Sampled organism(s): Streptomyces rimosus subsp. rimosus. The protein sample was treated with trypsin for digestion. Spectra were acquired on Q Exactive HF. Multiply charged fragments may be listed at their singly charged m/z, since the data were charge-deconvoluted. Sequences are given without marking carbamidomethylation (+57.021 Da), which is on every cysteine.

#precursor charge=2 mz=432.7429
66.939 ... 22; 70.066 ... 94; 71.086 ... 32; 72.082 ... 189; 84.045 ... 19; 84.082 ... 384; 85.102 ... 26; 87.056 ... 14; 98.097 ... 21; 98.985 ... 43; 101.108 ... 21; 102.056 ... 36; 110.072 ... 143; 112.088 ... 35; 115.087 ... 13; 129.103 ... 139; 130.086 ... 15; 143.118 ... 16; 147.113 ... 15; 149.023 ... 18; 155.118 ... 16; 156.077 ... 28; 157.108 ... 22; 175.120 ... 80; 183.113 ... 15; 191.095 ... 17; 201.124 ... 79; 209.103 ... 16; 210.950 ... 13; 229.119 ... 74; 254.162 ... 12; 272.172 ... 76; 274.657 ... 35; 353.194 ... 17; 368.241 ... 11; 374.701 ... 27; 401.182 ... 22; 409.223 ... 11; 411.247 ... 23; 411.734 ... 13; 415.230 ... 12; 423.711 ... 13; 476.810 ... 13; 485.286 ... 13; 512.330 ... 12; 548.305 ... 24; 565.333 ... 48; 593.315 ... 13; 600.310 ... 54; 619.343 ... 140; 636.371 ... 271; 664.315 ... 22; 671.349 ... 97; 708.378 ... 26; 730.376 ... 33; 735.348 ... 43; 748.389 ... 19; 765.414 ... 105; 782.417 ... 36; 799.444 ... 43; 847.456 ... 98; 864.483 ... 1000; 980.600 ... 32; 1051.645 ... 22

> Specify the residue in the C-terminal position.
R (arginine).

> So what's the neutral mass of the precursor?
863.471 Da, found by subtracting 1.00728 from the m/z and multiplying the difference by 2.

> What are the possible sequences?
  VEAHRPR, confident

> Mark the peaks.
y1 +R	175.12
y2 +P	272.17
y4 +HR	565.33
y5 +A	636.37
y6 +E	765.41
b2 +VE	229.12
b5 +AHR	593.32
y1-H2O	157.11
y2-H2O	254.16
y3-NH3	411.25
y4-NH3	548.31
y4-NH3^2+	274.66
y5-NH3	619.34
y6-NH3	748.39
y6-NH3^2+	374.70
a2	201.12
prec	864.48
immonium P	70.07
immonium V	72.08
immonium E-H2O	84.05
immonium E	102.06
immonium H	110.07
immonium R-NH3	112.09

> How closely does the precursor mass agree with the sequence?
Calc. m/z 432.7436, error -1.5 ppm.